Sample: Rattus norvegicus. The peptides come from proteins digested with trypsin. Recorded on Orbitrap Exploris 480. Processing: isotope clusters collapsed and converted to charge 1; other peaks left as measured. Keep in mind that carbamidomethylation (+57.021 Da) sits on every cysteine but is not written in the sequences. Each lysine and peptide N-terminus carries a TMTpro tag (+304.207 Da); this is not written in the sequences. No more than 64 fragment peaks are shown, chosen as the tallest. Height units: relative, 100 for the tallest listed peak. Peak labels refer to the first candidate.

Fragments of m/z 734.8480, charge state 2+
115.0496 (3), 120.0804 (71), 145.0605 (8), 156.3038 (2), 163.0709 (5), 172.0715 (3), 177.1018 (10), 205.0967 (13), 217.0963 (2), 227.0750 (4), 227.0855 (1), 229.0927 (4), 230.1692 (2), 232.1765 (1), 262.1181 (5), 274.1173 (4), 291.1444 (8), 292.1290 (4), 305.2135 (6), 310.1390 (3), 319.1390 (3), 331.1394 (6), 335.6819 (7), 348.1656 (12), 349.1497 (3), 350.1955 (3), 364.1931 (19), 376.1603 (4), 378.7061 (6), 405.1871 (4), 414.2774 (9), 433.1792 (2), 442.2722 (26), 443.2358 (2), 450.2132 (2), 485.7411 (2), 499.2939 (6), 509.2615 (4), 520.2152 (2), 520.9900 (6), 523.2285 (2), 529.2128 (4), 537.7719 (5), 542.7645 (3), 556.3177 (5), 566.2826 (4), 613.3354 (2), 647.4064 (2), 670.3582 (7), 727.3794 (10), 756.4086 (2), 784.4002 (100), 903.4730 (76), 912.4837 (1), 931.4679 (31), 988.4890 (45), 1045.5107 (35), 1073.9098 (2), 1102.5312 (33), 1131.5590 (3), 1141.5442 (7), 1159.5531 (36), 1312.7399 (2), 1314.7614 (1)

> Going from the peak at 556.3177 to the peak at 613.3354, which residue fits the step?
Observed difference: 57.0177. Matching residue: glycine (G). Residue mass: 57.0215.

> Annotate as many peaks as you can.
163.0709 is y2; 310.1390 is y3; 442.2722 is b1; 499.2939 is b2; 556.3177 is b3; 613.3354 is b4; 670.3582 is b5; 727.3794 is b6; 784.4002 is b7; 931.4679 is b8; 988.4890 is b9; 1045.5107 is b10; 1102.5312 is b11; 1159.5531 is b12; 145.0605 is y2-H2O; 292.1290 is y3-H2O; 349.1497 is y4-H2O; 520.2152 is y7-H2O; 485.7411 is b9-H2O(2+); 542.7645 is b11-H2O(2+); 1141.5442 is b12-H2O; 414.2774 is a1; 756.4086 is a7; 903.4730 is a8; 1131.5590 is a12; 115.0496 is internal GG; 172.0715 is internal GGG; 177.1018 is internal GF-CO; 205.0967 is internal GF; 229.0927 is internal GGGG; 262.1181 is internal GGF; 319.1390 is internal GGGF; 120.0804 is Imm-F; 305.2135 is intact tag

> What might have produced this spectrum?
HGGGGGGFGGGGFGS
Confidence in the match: 0.99
Competing matches: none